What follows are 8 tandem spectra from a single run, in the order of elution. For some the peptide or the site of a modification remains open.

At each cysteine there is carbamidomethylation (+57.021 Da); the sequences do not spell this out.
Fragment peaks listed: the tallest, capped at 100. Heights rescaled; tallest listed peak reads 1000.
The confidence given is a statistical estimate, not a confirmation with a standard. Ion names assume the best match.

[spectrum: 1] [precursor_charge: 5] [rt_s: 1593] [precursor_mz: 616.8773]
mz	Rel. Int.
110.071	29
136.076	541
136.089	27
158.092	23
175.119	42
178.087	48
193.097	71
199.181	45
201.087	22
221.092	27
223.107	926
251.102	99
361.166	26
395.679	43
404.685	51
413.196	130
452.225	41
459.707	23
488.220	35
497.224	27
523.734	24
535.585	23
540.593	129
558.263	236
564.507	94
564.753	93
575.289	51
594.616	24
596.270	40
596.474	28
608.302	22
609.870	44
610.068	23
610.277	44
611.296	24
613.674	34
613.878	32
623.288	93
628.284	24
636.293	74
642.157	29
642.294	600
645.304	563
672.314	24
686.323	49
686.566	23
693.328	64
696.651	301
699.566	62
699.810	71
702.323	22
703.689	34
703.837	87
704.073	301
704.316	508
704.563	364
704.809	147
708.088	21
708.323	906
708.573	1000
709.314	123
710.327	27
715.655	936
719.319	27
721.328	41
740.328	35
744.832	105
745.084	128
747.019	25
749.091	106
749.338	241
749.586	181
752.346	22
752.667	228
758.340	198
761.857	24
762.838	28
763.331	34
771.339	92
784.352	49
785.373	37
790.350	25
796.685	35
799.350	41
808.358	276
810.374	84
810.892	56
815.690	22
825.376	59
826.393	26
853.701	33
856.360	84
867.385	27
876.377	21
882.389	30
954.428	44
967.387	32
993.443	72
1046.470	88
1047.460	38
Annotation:
ion	m/z
y1	175.119
y4	452.225
y6	672.314
y10	1046.470
y10²⁺	523.734
y12²⁺	645.304
y14²⁺	784.352
y17³⁺	623.288
y18³⁺	642.294
y19³⁺	696.651
y20³⁺	715.655
y21³⁺	758.340
y22³⁺	796.685
y23³⁺	815.690
y25³⁺	853.701
b2	251.102
b7	693.328
b8	808.358
b8²⁺	404.685
b10	993.443
b10²⁺	497.224
b22³⁺	749.338
y1-NH3	158.092
y12-H2O²⁺	636.293
y16-NH3²⁺	882.389
y18-NH3²⁺	954.428
b8-H2O	790.350
b8-H2O²⁺	395.679
b9-H2O²⁺	459.707
b10-H2O²⁺	488.220
a2	223.107
internal-GY-CO	193.097
internal-GY	221.092
Y immonium	136.076
Possible sequences:
1. SYSR(+28.03)GGGDQGYGSGRYDSRPGGYGYGYGR (80%)

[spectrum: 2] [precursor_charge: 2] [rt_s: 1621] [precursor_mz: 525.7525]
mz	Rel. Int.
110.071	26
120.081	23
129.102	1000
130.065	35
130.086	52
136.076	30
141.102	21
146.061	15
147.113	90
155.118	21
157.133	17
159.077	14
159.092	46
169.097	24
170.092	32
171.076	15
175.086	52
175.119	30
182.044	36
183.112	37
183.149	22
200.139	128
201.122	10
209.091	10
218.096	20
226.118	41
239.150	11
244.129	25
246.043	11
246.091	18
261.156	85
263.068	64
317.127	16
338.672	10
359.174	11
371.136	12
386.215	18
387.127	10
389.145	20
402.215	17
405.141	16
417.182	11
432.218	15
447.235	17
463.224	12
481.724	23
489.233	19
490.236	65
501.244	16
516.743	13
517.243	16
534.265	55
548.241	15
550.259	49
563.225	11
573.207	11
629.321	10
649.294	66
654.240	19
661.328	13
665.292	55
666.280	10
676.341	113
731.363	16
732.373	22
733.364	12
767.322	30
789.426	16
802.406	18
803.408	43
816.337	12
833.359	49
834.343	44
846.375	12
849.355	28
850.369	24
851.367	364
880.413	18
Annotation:
ion	m/z
y1	147.113
y2	261.156
y3	447.235
y4	534.265
y5	649.294
y6	851.367
y7²⁺	490.236
b2	200.139
b3	402.215
b4	517.243
y1-H2O	129.102
y1-NH3	130.086
y2-NH3	244.129
y6-H2O	833.359
y6-NH3	834.343
y6-H2O²⁺	417.182
y7-NH3²⁺	481.724
b2-NH3	183.112
precursor-H2O²⁺	516.743
internal-DSW-H2O	371.136
internal-W(+15.99)DS-H2O	387.127
internal-DSW	389.145
internal-W(+15.99)DS	405.141
W immonium	159.092
Possible sequences:
1. AKW(+15.99)DSWNK (65%)
2. AKWDSW(+15.99)NK (10%)

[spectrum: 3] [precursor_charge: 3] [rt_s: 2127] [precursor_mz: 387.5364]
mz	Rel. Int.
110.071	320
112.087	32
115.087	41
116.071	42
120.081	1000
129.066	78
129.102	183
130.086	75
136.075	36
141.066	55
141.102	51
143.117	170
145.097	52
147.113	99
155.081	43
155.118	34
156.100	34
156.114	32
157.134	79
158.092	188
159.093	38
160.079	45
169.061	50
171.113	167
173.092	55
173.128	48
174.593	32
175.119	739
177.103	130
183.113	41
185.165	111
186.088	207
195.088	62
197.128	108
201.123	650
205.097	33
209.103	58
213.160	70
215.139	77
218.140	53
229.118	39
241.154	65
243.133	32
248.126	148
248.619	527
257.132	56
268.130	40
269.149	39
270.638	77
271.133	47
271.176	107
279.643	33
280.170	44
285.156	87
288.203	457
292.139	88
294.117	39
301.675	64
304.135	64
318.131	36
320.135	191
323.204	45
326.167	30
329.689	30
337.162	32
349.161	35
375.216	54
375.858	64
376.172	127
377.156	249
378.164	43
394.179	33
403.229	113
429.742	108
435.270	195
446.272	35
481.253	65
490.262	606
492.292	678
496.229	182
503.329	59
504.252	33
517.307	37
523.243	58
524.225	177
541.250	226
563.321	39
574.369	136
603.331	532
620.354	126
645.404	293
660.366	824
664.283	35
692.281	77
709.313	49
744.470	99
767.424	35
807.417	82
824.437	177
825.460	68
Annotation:
ion	m/z
y1	175.119
y2	288.203
y3	435.270
y3²⁺	218.140
y4	492.292
y5	620.354
y6	767.424
y7	824.437
y8²⁺	481.253
b3	337.162
b4	394.179
b5	541.250
b5²⁺	271.133
y1-NH3	158.092
y2-NH3	271.176
y5-NH3	603.331
y7-NH3	807.417
b3-NH3	320.135
b3-H2O²⁺	160.079
b4-H2O	376.172
b4-NH3	377.156
b5-H2O	523.243
b5-NH3	524.225
b7-NH3	709.313
internal-GF-CO	177.103
internal-QG	186.088
internal-HG	195.088
internal-GF	205.097
internal-AH	209.103
H immonium	110.071
R-NH3 immonium	112.087
F immonium	120.081
y1-NH3 M+1	159.093
Possible sequences:
1. QAHGFQGFLR (99%)

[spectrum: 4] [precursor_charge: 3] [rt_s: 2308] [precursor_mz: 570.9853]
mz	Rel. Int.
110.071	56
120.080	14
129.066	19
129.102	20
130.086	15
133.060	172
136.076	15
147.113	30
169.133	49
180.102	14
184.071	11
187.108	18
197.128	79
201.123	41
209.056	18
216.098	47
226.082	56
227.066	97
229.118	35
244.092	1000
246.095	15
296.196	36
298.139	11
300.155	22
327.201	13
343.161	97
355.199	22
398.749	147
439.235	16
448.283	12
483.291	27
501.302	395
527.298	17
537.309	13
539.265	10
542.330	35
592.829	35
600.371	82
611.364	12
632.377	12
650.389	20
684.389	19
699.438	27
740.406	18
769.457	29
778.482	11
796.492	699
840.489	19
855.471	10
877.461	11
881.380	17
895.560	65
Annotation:
ion	m/z
y5	611.364
y6	740.406
y7	877.461
y7²⁺	439.235
y10²⁺	592.829
b4	527.298
H immonium	110.071
Y immonium	136.076
Possible sequences:
1. HYLLPPIHEVIHSR (45%)

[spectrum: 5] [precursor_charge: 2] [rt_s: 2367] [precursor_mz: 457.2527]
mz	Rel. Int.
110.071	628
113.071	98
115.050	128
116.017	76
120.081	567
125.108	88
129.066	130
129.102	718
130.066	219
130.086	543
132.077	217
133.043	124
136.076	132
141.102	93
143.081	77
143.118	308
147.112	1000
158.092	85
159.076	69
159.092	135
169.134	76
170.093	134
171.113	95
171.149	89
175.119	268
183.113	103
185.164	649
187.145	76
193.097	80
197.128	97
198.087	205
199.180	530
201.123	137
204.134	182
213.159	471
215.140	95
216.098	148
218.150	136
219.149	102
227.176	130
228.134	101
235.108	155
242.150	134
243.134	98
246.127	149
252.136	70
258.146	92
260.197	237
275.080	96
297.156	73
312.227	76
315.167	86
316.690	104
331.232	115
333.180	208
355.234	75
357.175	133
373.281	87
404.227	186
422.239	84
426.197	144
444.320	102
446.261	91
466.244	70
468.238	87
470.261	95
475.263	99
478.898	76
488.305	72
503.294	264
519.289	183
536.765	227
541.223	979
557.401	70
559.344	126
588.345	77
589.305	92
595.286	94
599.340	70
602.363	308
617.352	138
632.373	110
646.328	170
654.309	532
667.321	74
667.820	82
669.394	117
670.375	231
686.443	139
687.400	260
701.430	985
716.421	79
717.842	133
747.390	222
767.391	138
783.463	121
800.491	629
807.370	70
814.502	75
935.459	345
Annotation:
ion	m/z
y1	147.112
y2	260.197
y3	373.281
y4	488.305
y5	617.352
y6	716.421
b2	198.087
b3	297.156
b4	426.197
b5	541.223
b6	654.309
b7	767.391
y1-H2O	129.102
y1-NH3	130.086
y5-H2O	599.340
a2	170.093
Possible sequences:
1. QS(-18.01)VEDILK (50%)
2. QSVE(-18.01)DILK (35%)

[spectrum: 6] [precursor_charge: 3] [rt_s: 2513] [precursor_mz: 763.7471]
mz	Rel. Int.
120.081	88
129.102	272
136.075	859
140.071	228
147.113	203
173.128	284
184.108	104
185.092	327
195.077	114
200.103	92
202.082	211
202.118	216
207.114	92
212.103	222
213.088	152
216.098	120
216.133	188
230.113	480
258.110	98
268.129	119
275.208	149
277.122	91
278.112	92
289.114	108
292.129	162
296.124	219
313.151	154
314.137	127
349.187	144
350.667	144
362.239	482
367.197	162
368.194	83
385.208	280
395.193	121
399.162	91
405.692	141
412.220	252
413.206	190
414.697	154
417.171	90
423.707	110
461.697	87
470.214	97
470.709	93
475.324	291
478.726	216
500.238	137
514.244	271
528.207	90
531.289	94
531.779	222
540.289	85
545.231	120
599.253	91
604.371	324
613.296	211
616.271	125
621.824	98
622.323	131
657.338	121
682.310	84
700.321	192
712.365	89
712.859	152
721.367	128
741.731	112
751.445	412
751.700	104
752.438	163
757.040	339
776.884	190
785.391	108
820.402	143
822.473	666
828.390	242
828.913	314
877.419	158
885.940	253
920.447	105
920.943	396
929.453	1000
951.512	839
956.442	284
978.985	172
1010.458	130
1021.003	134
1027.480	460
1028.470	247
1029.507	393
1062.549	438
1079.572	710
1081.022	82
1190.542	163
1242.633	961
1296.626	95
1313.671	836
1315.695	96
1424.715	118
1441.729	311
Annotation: no ion series assigned
Possible sequences: no confident match

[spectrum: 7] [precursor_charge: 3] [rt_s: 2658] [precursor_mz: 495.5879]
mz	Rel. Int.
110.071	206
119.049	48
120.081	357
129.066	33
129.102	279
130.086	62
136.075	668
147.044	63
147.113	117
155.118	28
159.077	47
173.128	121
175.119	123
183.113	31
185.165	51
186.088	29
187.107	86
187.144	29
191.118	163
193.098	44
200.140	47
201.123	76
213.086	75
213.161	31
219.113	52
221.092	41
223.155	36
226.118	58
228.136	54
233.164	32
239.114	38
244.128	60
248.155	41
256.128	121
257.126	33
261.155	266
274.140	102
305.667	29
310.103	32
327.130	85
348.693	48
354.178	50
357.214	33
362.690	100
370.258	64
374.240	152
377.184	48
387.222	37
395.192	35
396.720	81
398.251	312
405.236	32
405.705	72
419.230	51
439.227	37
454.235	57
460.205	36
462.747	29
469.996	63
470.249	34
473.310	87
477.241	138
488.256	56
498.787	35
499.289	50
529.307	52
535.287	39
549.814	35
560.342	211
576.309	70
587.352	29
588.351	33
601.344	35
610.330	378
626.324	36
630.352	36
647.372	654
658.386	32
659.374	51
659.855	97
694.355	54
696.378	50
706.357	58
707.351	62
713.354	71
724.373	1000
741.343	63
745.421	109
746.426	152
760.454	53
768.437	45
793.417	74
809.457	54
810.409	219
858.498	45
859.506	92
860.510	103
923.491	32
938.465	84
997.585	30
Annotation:
ion	m/z
y1	175.119
y5	529.307
y6	626.324
y7	713.354
y8	810.409
y8²⁺	405.705
y10	938.465
y14²⁺	707.351
b2	219.113
b4	419.230
a2	191.118
F immonium	120.081
Possible sequences:
1. AFSIQGAPSD(-18.01)SGPLR (25%)
2. AFSIQGAPS(-18.01)DSGPLR (15%)

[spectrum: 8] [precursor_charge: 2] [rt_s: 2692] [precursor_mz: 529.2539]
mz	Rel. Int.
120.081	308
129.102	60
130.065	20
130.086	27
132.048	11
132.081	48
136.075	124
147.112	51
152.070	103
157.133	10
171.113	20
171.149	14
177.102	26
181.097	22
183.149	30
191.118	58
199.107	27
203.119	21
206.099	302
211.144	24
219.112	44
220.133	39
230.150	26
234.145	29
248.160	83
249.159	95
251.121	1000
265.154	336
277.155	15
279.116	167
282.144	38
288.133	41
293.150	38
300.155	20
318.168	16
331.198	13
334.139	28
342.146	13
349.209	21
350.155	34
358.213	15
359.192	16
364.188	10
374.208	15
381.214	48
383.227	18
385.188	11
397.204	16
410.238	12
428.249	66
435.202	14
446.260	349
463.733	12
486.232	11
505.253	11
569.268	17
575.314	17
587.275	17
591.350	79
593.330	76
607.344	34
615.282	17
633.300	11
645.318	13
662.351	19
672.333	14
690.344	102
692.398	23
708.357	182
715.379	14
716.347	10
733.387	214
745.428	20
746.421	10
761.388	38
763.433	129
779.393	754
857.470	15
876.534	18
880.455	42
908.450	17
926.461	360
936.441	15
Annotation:
ion	m/z
y1	147.112
y2	248.160
y3	349.209
y4	446.260
y5	593.330
y6	708.357
y7	779.393
y8	926.461
y8²⁺	463.733
b2	279.116
b3	350.155
y1-H2O	129.102
y1-NH3	130.086
y2-H2O	230.150
y3-H2O	331.198
y4-H2O	428.249
y5-H2O	575.314
y6-H2O	690.344
y7-H2O	761.388
y8-H2O	908.450
a2	251.121
internal-PT-CO	171.113
internal-PT-H2O	181.097
internal-FA-CO	191.118
internal-PT	199.107
internal-FA	219.112
internal-PTT-H2O	282.144
internal-PTT	300.155
internal-FAS(+27.99)	334.139
F immonium	120.081
Possible sequences:
1. MFAS(+27.99)FPTTK (90%)

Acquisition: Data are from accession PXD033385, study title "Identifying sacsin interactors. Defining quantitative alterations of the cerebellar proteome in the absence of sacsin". Species in the dataset: Homo sapiens and Mus musculus. Enzyme: trypsin. The fragments were produced by HCD.